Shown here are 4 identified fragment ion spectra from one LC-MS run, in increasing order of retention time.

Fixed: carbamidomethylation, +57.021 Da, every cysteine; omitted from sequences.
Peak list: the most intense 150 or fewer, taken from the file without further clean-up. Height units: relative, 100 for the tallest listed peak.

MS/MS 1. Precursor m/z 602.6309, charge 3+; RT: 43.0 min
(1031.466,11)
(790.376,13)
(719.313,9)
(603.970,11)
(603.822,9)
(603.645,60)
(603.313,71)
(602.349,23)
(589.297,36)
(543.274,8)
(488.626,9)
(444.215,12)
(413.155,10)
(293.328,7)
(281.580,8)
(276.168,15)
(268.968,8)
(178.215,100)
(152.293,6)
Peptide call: FQK[GG]ASVSGPNSPSETR - 90%
Error: +0.3 ppm
Intensity explained: 20%
Cleavages seen: 5 of 15
Matched peaks:
276.168,y2
444.215,y8++
589.297,y5
790.376,y7
1031.466,y10

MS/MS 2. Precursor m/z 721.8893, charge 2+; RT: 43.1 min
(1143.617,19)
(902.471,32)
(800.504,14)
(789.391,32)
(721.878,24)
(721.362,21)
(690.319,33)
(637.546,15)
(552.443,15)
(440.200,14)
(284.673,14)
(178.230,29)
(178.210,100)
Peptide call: GK[GG]QLIVANAGDSR - 90%
Error: +0.2 ppm
Intensity explained: 32%
Cleavages seen: 4 of 12
Matched peaks:
690.319,y7
789.391,y8
902.471,y9
1143.617,y11

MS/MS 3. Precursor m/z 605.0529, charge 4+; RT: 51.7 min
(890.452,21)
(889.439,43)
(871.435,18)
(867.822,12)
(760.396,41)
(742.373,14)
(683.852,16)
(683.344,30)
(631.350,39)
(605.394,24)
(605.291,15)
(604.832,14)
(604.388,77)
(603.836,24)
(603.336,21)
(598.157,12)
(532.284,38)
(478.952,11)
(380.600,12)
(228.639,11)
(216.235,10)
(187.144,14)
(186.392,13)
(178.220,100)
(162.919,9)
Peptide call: LTGIKHELQANCYEEVK[GG]DR - 90%
Error: +0.8 ppm
Intensity explained: 37%
Cleavages seen: 5 of 18
Matched peaks:
187.144,a2
532.284,y3
603.336,b11++
603.836,b11++ isotope
631.350,y4
760.396,y5
871.435,y6-H2O
889.439,y6

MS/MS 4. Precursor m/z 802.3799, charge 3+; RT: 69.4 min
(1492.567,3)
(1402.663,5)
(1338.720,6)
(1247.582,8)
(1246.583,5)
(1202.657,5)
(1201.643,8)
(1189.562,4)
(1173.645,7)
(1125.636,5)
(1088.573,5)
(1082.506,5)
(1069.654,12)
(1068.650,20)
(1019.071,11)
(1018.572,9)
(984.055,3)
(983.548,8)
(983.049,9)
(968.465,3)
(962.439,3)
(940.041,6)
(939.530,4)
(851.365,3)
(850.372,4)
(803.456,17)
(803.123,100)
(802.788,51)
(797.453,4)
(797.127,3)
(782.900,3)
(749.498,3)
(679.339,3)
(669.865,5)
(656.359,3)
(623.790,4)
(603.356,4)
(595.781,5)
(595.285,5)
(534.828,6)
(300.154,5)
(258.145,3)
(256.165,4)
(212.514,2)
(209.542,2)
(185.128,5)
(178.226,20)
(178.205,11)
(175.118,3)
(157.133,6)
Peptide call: ALALDCEMVGVGPK[GG]GEESMAAR - 90%
Error: -0.3 ppm
Intensity explained: 12%
Cleavages seen: 7 of 21
Matched peaks:
157.133,a2
175.118,y1
185.128,b2
256.165,b3
595.285,y10++
623.790,y11++
850.372,y8
1189.562,y10
1246.583,y11
1247.582,y11 isotope
1402.663,y13

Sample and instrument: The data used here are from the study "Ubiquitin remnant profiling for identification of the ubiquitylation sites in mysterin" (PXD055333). The material is from Homo sapiens. Sample conditions: strain: HEK293T; material: cells; genotype: mysterin wild type overexpression; extract: K-ε-GG ubiquitin remnant peptide enrichment. Enzymatic digestion was performed using trypsin. Instrument and fragmentation method: Orbitrap Fusion Lumos, HCD.